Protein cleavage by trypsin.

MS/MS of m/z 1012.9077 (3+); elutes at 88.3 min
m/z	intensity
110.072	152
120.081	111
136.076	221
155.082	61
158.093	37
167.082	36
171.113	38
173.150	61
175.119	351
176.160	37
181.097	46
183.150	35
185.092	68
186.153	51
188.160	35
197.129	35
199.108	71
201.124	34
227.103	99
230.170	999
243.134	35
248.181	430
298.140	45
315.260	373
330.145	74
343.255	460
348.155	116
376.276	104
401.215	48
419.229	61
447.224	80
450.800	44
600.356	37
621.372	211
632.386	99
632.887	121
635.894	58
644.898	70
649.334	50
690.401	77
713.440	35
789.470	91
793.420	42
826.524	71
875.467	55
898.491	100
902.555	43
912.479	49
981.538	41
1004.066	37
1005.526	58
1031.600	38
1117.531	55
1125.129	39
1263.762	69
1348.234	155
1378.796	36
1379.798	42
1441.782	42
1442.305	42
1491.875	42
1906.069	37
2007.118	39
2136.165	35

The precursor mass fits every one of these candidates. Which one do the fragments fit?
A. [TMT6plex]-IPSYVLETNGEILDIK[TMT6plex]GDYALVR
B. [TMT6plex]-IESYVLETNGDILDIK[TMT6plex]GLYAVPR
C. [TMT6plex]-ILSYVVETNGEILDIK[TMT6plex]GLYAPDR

[TMT6plex]-IPSYVLETNGEILDIK[TMT6plex]GDYALVR, listed as A. Looking at matched b and y ions, we get 12 for A, 2 for B and 2 for C.

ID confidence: 0.99
Assigned peaks: 175.119 (y1) | 621.372 (y5) | 793.420 (y7) | 1263.762 (y9) | 632.386 (y9++) | 1378.796 (y10) | 1491.875 (y11) | 343.255 (b1) | 690.401 (b4) | 789.470 (b5) | 902.555 (b6) | 1031.600 (b7) | 158.093 (y1-NH3) | 315.260 (a1) | 330.145 (internal PSY-H2O) | 348.155 (internal PSY) | 447.224 (internal PSYV) | 136.076 (immonium Y) | 230.170 (tag ion) | 632.887 (y9++ M+1) | 1379.798 (y10 M+1)